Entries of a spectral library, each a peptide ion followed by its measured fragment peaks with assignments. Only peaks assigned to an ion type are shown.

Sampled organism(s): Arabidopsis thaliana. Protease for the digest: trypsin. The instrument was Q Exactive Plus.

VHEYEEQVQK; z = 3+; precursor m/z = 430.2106
101.07:198 "imm Q"
102.06:696 "imm E"
110.07:147 "imm H"
129.10:1000 "y1-18"
130.09:359 "y1-17"
136.08:319 "imm Y"
147.11:567 "y1"
237.13:338 "b2"
257.16:143 "y2-18"
258.14:333 "y2-17"
275.17:97 "y2"
366.18:718 "b3"
374.24:172 "y3"
485.27:243 "y4-17"
501.24:123 "a4"
502.30:137 "y4"
529.24:221 "b4"
613.33:104 "y5-18"
658.28:209 "b5"
787.32:119 "b6"
Match confidence: near certain, 99%

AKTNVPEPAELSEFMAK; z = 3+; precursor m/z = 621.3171
129.10:362 "y1-18"
130.09:95 "y1-17"
141.10:311 "int PA-28"
147.11:190 "y1"
169.10:365 "int PA"
199.11:260 "int PE-28"
200.14:160 "b2"
216.10:232 "int TN"
217.08:117 "int SE"
218.15:279 "y2"
227.10:576 "int PE"
298.14:478 "int EPA"
315.17:220 "int TNV"
324.16:200 "int PEP"
349.19:220 "y3"
364.15:231 "int SEF"
395.19:107 "int PEPA"
411.22:115 "int PAEL"
443.26:124 "int KTNV"
486.30:136 "a5"
496.26:343 "y4"
497.27:322 "b5-17"
514.30:745 "b5"
524.23:126 "int PEPAE"
561.78:307 "y10^2+"
625.30:243 "y5"
712.33:1000 "y6"
723.37:116 "b7-17"
740.39:868 "b7"
825.42:592 "y7"
908.48:175 "b9"
936.45:122 "y8-18"
954.46:572 "y8"
1025.49:394 "y9"
1037.53:270 "b10"
1122.55:469 "y10"
Match confidence: near certain, 99%

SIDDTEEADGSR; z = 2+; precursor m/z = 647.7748
112.09:49 "imm R-17"
158.09:40 "y1-17"
173.13:1000 "a2"
175.12:328 "y1"
201.12:207 "b2"
262.15:371 "y2"
319.17:143 "y3"
505.24:58 "y5"
634.28:122 "y6"
763.32:153 "y7"
864.37:168 "y8"
979.40:112 "y9"
1094.43:482 "y10"
Match confidence: near certain, 99%

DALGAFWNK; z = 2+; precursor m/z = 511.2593
84.08:71 "imm K-17"
86.10:1000 "imm L/I"
88.04:53 "a1"
120.08:134 "imm F"
129.10:147 "y1-18"
130.09:47 "y1-17"
147.11:72 "y1"
159.08:324 "a2"
159.09:115 "imm W"
171.11:53 "int LG"
187.07:305 "b2"
242.15:46 "int ALG"
244.13:29 "y2-17"
261.16:135 "y2"
276.13:60 "int GAF"
300.15:24 "b3"
301.13:26 "int WN"
447.24:114 "y3"
594.30:83 "y4"
665.34:63 "y5"
722.36:317 "y6"
835.45:74 "y7"
Match confidence: near certain, 99%

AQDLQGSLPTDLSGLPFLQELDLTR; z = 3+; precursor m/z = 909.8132
200.10:49 "b2"
217.13:96 "int PF-28"
245.13:132 "int PF"
276.17:33 "y2"
296.12:37 "int PTD-18"
314.13:92 "int PTD"
315.13:124 "b3"
358.21:60 "int LPF"
389.25:79 "y3"
400.22:37 "a4"
427.22:54 "int LPTD"
428.21:61 "b4"
504.28:73 "y4"
556.28:63 "b5"
571.27:60 "int PTDLSG"
616.34:206 "y10^2+"
617.36:89 "y5"
682.32:34 "b7-18"
700.33:39 "b7"
746.40:116 "y6"
795.40:109 "b8-18"
813.41:139 "b8"
857.44:34 "y7-17"
874.46:176 "y7"
987.55:130 "y8"
1126.53:59 "b11"
1134.62:93 "y9"
1231.67:1000 "y10"
1365.66:52 "b14-18"
1383.68:56 "b14"
1401.77:74 "y12"
1488.81:54 "y13"
Match confidence: near certain, 99%